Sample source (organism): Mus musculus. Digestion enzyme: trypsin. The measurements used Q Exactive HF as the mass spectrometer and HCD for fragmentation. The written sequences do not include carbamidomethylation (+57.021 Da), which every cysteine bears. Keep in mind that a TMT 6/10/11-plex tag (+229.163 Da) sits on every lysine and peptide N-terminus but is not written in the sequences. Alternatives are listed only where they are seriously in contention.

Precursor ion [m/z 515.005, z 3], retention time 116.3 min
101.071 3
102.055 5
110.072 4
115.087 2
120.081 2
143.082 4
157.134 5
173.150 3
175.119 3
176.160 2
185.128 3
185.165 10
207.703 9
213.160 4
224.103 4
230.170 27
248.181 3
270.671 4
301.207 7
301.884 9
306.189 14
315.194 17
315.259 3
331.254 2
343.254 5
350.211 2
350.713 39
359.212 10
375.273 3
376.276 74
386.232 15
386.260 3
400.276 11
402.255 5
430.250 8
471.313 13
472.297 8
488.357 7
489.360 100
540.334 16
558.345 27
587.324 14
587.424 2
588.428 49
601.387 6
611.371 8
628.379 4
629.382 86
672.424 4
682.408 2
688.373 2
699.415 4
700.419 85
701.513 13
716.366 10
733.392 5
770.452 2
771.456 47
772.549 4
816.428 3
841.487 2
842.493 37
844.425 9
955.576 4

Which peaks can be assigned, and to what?
y1 +K 376.276; y2 +L 489.360; y3 +V 588.428; y4 +L 701.513; y5 +A 772.549; b1 +A 301.207; b2 +V 400.276; b3 +A 471.313; b4 +S 558.345; b5 +A 629.382; b6 +A 700.419; b7 +A 771.456; b8 +A 842.493; b9 +L 955.576; b4-H2O 540.334; b5-H2O 611.371; b6-H2O 682.408; a5 601.387; a6 672.424; internal-AA-CO 115.087; internal-AA 143.082; internal-AL-CO 157.134; internal-AL 185.128; internal-LV-CO 185.165; internal-LV 213.160; whole tag 230.170

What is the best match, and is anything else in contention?
1. AVASAAAALVLK	confident, 99%

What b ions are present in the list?
b1, b2, b3, b4, b5, b6, b7, b8 and b9.